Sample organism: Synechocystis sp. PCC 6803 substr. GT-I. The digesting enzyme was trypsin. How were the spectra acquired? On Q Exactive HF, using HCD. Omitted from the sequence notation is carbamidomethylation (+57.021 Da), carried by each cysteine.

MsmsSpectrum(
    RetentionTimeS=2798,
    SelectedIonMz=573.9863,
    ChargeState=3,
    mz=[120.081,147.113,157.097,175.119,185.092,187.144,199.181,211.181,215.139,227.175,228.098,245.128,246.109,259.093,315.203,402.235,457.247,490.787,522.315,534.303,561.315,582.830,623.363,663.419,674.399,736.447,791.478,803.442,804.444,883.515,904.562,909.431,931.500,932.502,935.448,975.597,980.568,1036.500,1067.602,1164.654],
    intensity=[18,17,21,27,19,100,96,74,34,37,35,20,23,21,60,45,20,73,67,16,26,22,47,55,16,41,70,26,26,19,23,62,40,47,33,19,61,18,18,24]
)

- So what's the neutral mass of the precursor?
  The value is 1718.937 Da, the product of (m/z − 1.00728) and 3.

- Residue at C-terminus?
  R, arginine.

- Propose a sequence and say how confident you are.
  LLEEAPSPFLTPHLR
Probability correct: 0.99
Next best: none

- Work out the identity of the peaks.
  Imm-F at 120.081 | y1 at 175.119 | a2 at 199.181 | b2 at 227.175 | y8^2 at 490.787 | y4 at 522.315 | y9^2 at 534.303 | y10^2 at 582.830 | y5 at 623.363 | y6 at 736.447 | y7 at 883.515 | y8 at 980.568 | y9 at 1067.602 | y10 at 1164.654

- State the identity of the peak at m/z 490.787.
  The ion y8^2 accounts for m/z 490.787: the last 8 residues (PFLTPHLR), charge 2+.

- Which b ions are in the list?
  b2.